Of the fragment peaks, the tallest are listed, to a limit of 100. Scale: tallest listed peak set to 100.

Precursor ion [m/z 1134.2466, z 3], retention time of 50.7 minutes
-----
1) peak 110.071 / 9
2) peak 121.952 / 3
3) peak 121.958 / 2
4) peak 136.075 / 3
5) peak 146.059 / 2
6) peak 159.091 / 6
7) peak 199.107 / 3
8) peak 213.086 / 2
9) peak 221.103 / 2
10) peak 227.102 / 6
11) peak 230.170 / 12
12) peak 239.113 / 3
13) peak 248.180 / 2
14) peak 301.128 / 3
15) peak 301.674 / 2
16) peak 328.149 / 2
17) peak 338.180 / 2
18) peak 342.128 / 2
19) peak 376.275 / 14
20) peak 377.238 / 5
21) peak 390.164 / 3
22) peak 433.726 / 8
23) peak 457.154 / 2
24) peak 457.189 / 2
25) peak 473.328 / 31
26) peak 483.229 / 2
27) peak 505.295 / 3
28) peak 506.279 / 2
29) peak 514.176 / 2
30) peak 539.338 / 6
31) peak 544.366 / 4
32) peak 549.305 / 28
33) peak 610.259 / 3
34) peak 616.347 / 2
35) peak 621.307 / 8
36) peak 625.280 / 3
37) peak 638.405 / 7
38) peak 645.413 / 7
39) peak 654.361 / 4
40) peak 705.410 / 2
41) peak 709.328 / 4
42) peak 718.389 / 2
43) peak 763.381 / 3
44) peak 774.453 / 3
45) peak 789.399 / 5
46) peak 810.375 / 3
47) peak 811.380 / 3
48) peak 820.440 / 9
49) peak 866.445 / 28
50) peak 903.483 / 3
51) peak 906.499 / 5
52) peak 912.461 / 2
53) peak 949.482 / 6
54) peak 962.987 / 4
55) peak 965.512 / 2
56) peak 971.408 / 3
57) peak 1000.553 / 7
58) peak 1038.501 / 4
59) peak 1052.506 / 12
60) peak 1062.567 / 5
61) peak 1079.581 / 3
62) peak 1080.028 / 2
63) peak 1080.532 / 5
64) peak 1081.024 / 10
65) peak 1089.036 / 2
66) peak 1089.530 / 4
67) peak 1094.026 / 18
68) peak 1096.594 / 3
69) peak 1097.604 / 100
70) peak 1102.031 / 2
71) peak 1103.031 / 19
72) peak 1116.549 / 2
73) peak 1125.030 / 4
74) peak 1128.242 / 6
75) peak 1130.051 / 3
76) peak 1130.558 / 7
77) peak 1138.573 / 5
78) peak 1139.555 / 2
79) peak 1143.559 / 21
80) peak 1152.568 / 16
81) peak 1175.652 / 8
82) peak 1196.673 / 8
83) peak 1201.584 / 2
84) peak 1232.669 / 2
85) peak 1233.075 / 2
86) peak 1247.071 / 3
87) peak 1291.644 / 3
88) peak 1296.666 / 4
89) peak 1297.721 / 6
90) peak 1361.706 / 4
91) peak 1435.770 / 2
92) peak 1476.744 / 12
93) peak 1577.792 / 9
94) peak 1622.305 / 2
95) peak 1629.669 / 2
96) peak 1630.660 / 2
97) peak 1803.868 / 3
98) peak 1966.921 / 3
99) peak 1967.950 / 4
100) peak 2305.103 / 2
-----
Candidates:
#1 (+229.16)-FQSLDELLGEDTPEYHTVPPEETAPK(+229.16) 0.99
Chemical formula: C147[13C]8H236N32[15N]2O51
Calculated monoisotopic mass: 3399.7128 Da
Cleavages seen: 21 of 25
Neutral mass: 3399.718 Da
Order taken from the database: S3-L4, P13-E14, Y15-H16, P20-E21
Annotated peaks:
imm H	110.071
imm Y	136.075
internal-TP	199.107
internal-HT-H2O	221.103
internal-PE	227.102
whole tag	230.170
internal-HT	239.113
internal-YH	301.128
internal-TPE	328.149
internal-HTV	338.180
y(1)	376.275
b(1)	377.238
internal-PEY	390.164
internal-PEET	457.189
y(2)	473.328
b(2)	505.295
y(3)	544.366
y(8)++	549.305
internal-PPEETA	625.280
y(4)	645.413
b(4)	705.410
y(5)	774.453
b(5)	820.440
y(14)++	912.461
b(6)	949.482
y(15)++	962.987
y(7)	1000.553
b(16)++	1052.506
b(7)	1062.567
y(8)-H2O	1079.581
b(17)-H2O++	1094.026
y(8)	1097.604
b(17)++	1103.031
p-H2O+++	1128.242
b(18)-H2O++	1143.559
b(18)++	1152.568
b(8)	1175.652
y(9)	1196.673
b(9)	1232.669
y(10)	1297.721
b(10)	1361.706
b(11)	1476.744
b(12)	1577.792
b(14)	1803.868

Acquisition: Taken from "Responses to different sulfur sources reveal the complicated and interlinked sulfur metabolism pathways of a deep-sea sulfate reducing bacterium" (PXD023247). The sample originates from Oceanidesulfovibrio marinus. Conditions of this sample: run type: fraction series; strain: CS1; material: cells. Digestion protease: trypsin. How were the spectra acquired? On Q Exactive Plus, using HCD.